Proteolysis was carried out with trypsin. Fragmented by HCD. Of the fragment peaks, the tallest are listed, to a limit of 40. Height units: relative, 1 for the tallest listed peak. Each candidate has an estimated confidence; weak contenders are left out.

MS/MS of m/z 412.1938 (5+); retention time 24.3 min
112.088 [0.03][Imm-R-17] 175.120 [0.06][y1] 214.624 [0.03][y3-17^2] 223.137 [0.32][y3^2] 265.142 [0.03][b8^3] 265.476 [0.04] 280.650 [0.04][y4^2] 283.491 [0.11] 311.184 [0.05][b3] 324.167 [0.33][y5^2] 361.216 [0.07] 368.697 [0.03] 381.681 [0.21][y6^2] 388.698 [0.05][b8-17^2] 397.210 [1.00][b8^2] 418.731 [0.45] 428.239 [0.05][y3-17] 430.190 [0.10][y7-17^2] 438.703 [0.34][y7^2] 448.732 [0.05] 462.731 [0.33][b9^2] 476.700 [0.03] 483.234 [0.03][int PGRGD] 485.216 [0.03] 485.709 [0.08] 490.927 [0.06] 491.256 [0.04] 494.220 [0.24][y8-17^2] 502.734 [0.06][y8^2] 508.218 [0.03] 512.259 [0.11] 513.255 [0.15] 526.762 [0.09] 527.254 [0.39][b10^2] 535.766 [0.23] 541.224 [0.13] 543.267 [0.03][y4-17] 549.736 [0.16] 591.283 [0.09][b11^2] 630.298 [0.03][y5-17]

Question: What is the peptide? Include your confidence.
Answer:
- GPRPGRGDMEQNDSDNRR - high, 99%

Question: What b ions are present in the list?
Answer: b3, b8, b9, b10 and b11.

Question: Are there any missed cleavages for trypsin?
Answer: The count is 2, after R6 and R17.

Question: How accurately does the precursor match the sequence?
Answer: The expected m/z is 412.1923, making the error +3.6 ppm.